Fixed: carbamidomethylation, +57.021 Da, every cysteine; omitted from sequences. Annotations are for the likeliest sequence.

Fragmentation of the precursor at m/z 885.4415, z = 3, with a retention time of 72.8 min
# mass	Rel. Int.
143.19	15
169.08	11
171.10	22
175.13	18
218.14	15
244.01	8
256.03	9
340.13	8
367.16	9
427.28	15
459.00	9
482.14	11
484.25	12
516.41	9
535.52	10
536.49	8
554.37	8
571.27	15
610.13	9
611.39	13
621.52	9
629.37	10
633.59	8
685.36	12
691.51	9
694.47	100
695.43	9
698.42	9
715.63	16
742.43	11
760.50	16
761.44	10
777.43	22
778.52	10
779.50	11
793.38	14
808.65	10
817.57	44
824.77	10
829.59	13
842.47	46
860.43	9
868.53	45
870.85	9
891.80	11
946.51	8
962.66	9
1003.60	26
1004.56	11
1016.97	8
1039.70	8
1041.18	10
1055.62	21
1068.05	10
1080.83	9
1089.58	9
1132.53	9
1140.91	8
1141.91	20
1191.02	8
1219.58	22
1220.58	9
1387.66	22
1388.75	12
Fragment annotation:
m/z 218.14: y_2
m/z 535.52: y_5
m/z 760.50: y_7
m/z 817.57: y_8
m/z 946.51: y_9
m/z 1003.60: y_10
m/z 1132.53: y_11
m/z 1219.58: y_12
m/z 1387.66: y_14
m/z 694.47: y_14++
m/z 171.10: b_2
m/z 629.37: b_6
m/z 829.59: b_8
m/z 1055.62: b_10
m/z 611.39: b_6-H2O
m/z 143.19: a_2
m/z 1140.91: a_11
m/z 742.43: b_7 or y_7-H2O
m/z 761.44: y_7 isotope
m/z 1004.56: y_10 isotope
m/z 1220.58: y_12 isotope
m/z 1388.75: y_14 isotope
Putative peptide: AVLDTEISPELVPASEGEGPQSTEAK
Match confidence: high, 99%
Mods: none
Elemental formula: C113H184N28O45
Calculated monoisotopic mass: 2653.2970 Da
Explained intensity: 45%
Bond coverage: 13 of 25
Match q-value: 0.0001
Organism: Methylorubrum extorquens
Observed mass: 2653.303 Da

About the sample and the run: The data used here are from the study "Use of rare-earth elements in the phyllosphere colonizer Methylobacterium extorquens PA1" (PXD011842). The sample material stems from Methylorubrum extorquens PA1. Recorded for this sample: strain: PA1; material: bacterial cells. The protease here was trypsin. The fragmentation method was HCD, and the measurements were made on Orbitrap Fusion. MS2 resolution: low (0.5 m/z tolerance).